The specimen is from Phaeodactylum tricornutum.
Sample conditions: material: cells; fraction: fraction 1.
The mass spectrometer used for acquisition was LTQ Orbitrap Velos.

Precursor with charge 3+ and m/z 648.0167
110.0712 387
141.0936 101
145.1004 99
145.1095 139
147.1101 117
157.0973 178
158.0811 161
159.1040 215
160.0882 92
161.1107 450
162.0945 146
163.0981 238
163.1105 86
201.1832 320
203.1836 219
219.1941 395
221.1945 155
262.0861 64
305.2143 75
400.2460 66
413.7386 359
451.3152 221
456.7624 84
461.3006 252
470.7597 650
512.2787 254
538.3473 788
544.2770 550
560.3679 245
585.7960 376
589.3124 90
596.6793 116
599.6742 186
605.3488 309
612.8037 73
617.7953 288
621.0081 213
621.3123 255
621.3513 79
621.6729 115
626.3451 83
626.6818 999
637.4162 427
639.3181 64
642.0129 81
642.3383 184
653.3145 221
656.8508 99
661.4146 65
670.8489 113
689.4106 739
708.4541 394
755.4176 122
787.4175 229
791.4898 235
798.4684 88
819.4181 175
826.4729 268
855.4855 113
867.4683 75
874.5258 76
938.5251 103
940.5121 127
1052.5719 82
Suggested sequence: [iTRAQ8plex]-GVVEHNM[Oxidation]M[Oxidation]AVSK[iTRAQ8plex] (99%)
Theoretical neutral mass: 1941.0273 Da | Explained intensity: 56% | Cleavages seen: 10 of 11 | Stretches of unproven order: G1-V2
Assigned peaks:
110.07 imm H
262.09 int(NM[Oxidation])
305.21 cleaved tag
413.74 b5(2+)
451.32 y1
461.30 b2
470.76 b6(2+)
538.35 y2
544.28 b7(2+)
560.37 b3
617.80 b8(2+)
626.68 prec-64(3+)
637.42 y3
642.01 prec-18(3+)
642.34 prec-17(3+)
653.31 b9(2+)
661.41 a4
689.41 b4
708.45 y4
791.49 y5-64
798.47 a5
826.47 b5
855.49 y5
938.53 y6-64
940.51 b6
1052.57 y7-64